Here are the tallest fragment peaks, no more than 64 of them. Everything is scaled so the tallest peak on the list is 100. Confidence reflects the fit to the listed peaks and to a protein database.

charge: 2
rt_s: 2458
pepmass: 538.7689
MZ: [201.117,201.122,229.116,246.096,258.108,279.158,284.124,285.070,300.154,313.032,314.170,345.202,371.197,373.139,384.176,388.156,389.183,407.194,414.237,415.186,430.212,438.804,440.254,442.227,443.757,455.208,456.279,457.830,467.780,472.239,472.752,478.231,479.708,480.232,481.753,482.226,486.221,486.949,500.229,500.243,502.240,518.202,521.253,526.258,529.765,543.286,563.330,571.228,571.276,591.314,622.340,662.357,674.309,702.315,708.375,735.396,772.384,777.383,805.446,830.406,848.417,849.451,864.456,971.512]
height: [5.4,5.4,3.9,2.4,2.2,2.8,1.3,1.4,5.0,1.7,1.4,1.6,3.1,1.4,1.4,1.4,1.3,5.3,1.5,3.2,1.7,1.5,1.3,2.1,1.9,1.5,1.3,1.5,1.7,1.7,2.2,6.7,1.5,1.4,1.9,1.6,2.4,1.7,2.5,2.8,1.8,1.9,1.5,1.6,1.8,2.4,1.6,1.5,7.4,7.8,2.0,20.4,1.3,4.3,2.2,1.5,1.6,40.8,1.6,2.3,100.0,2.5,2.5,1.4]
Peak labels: y3 +EMK at 407.194 | y4 +A at 478.231 | y5 +L at 591.314 | y6 +A at 662.357 | y7 +D at 777.383 | y8 +A at 848.417 | b2 +DI at 229.116 | b3 +A at 300.154 | b4 +D at 415.186 | b5 +A at 486.221 | y3-H2O at 389.183 | y8-H2O at 830.406 | a2 at 201.122 | parent-H2O++ at 529.765 | internal ADA at 258.108 | internal LAE at 314.170
Peptide: DIADALAEMK (99%)
PTMs: none; Chemical formula: C45H77N11O17S; Calculated mass: 1075.5220 Da; Mass error: +1.2 ppm; Explained intensity: 68%; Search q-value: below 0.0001; Source protein: Nucleoside triphosphate pyrophosphatase (CC_0002, Q9AC58); Position in protein: 51-60

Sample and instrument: Species: Caulobacter vibrioides NA1000. The sample: strain: NA1000; medium: PYE. The digesting enzyme was trypsin. The mass spectrometer was timsTOF Pro.